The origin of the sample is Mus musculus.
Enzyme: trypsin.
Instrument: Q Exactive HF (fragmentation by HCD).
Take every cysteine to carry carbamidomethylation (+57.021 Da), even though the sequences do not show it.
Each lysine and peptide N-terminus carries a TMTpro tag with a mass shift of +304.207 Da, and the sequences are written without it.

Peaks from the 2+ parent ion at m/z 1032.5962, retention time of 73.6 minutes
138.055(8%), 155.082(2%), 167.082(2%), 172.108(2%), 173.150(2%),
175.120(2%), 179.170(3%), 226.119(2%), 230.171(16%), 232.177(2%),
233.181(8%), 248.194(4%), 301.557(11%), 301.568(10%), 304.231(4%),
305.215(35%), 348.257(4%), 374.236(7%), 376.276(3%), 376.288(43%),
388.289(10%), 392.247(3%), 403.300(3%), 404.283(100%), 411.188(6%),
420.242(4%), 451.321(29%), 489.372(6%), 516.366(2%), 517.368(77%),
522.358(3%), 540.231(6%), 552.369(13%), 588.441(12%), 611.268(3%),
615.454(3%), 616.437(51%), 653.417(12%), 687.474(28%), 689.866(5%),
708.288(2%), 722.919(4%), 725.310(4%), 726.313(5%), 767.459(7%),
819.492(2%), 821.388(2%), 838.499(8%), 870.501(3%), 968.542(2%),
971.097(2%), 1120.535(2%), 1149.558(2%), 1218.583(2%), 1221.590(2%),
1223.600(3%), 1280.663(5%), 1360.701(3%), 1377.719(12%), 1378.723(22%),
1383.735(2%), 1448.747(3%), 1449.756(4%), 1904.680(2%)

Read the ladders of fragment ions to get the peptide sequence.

The precursor m/z of 1032.5962 at charge 2+ translates to a neutral mass of 2063.178 Da.

Here is the y series, read from the C-terminus and starting from water plus a proton (19.018):
y1 451.321: +432.303 = K(+304.21)
y2 552.369: +101.048 = T
y3 653.417: +101.048 = T
y4 767.459: +114.042 = N
y5 838.499: +71.040 = A
y? 1280.663: +442.164 = an unassigned stretch
y? 1377.719: +97.056 = P
y? 1448.747: +71.028 = A
Subtracting the last y ion from MH+: 615.44 = an unassigned stretch

In the b series, reading runs from the N-terminus and begins at a proton (1.007):
b1 404.283: +403.276 = V with the terminal +304.21
b2 517.368: +113.085 = L/I
b3 616.437: +99.069 = V
b4 687.474: +71.037 = A

Reading, N- to C-terminus: VLVAP{442.164}ANTTK (unresolved stretches are given as masses). Each L may be isoleucine.

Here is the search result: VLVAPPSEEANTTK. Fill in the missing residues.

The gap of 442.164 is PSEE, calculated 442.170.
Whole peptide: calculated 2063.176 Da, measured 2063.178.

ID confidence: very high, 99%
Interpreted peaks: 305.215: tag ion, 376.288: a(1), 404.283: b(1), 411.188: int. PPSE, 451.321: y(1), 489.372: a(2), 517.368: b(2), 540.231: int. PPSEE, 552.369: y(2), 588.441: a(3), 611.268: int. PPSEEA, 616.437: b(3), 653.417: y(3), 687.474: b(4), 767.459: y(4), 838.499: y(5), 1280.663: y(9), 1360.701: y(10)-NH3, 1377.719: y(10), 1448.747: y(11), 1449.756: y(11) M+1